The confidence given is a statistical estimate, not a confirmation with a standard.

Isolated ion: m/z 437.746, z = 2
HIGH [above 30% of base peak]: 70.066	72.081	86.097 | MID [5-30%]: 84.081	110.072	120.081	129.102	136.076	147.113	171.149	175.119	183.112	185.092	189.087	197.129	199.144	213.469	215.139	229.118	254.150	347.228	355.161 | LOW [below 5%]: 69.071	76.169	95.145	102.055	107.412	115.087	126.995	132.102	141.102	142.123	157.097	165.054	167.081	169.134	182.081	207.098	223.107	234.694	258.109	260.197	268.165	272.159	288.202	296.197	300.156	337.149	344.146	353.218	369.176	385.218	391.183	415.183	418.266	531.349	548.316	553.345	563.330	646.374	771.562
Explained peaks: immonium K-NH3 at 84.081; immonium L/I at 86.097; y1-H2O at 129.102; y1 at 147.113; b2 at 229.118; int LAS-H2O at 254.150; y2 at 260.197; int LAS at 272.159; int DLA at 300.156; b3 at 344.146; y3 at 347.228; int DDLA at 415.183; y4 at 418.266; y5 at 531.349; y6 at 646.374
Leading candidate: LDDLASLK (very high, 99%)
Mods: none
Share of listed intensity explained: 38%
Bonds covered: 6 of 7
Protein match: N-terminal acetyltransferase A complex subunit NAT1 (NAT1, P12945)
Location: 518-525
Measured neutral mass: 873.477 Da
Stretches of unproven order: L1-D2

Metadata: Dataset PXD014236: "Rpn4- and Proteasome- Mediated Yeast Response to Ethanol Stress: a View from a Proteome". Species: Saccharomyces cerevisiae. Digestion was done with trypsin. The data come from Q Exactive HF.